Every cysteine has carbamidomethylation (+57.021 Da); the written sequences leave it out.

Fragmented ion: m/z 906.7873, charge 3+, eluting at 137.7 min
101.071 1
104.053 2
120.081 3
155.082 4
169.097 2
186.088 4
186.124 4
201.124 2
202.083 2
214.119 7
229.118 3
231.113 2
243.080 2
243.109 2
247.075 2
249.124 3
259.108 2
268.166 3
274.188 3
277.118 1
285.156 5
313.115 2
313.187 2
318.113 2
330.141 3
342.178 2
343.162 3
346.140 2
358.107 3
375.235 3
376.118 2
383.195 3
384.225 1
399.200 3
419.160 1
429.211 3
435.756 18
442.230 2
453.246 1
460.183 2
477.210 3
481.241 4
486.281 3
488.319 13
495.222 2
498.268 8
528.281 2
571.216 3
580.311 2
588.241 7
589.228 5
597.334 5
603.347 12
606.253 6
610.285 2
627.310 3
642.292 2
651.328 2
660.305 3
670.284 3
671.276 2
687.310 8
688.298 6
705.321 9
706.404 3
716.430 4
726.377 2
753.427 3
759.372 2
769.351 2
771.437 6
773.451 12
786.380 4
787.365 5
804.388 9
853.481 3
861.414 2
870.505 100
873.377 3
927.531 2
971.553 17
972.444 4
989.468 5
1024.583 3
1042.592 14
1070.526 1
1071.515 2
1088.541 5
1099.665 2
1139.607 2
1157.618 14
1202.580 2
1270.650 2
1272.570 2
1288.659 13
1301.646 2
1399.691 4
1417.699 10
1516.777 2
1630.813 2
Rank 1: EFSNQVVGQVNVEMDATPGIDLTRV (high, 99%)
Mods: none | Chemical formula: C116H188N32O41S | Monoisotopic mass: 2717.3330 Da | Error: +2.6 ppm | Bonds covered: 20 of 24 | Organism: Homo sapiens | Measured neutral mass: 2717.340 Da | Order not fixed by the main ion series: E1-F2, S3-Q5, R24-V25
Fragment ions:
- imm. Q, 101.071
- imm. M, 104.053
- imm. F, 120.081
- internal PG, 155.082
- internal GQ, 186.088
- internal VN-CO, 186.124
- internal VE-CO, 201.124
- internal SN, 202.083
- internal VN, 214.119
- internal VE, 229.118
- internal NQ, 243.109
- internal MD, 247.075
- a2, 249.124
- b2-H2O, 259.108
- internal PGI, 268.166
- y2, 274.188
- b2, 277.118
- internal VGQ, 285.156
- internal VNV, 313.187
- internal MDA, 318.113
- internal SNQ, 330.141
- internal NQV, 342.178
- internal NVE, 343.162
- b3-H2O, 346.140
- internal EMD-H2O, 358.107
- y3, 375.235
- internal EMD, 376.118
- internal PGID, 383.195
- internal QVVG, 384.225
- internal GQVN, 399.200
- internal MDAT, 419.160
- internal SNQV, 429.211
- y8 2+, 435.756
- internal VNVE, 442.230
- b4-H2O, 460.183
- internal FSNQ, 477.210
- y9 2+, 486.281
- y4, 488.319
- b5-H2O, 588.241
- b5-NH3, 589.228
- y5, 603.347
- b5, 606.253
- b6-H2O, 687.310
- b6-NH3, 688.298
- b6, 705.321
- y6, 716.430
- y7, 773.451
- b7-H2O, 786.380
- b7-NH3, 787.365
- b7, 804.388
- y8-NH3, 853.481
- b8, 861.414
- y8, 870.505
- y9, 971.553
- b9-NH3, 972.444
- b9, 989.468
- y10-H2O, 1024.583
- y10, 1042.592
- b10-H2O, 1070.526
- b10-NH3, 1071.515
- b10, 1088.541
- y11-H2O, 1139.607
- y11, 1157.618
- b11, 1202.580
- y12-H2O, 1270.650
- y12, 1288.659
- b12, 1301.646
- y13-H2O, 1399.691
- y13, 1417.699
- y14, 1516.777
- y15, 1630.813

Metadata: Sampled organism(s): Homo sapiens. Conditions of this sample: material: stimulated saliva; extract: LysC and trypsin digest; method: nano-LC C18 reversed phase, Q Exactive HF, top12 DDA HCD. Frag. method: HCD.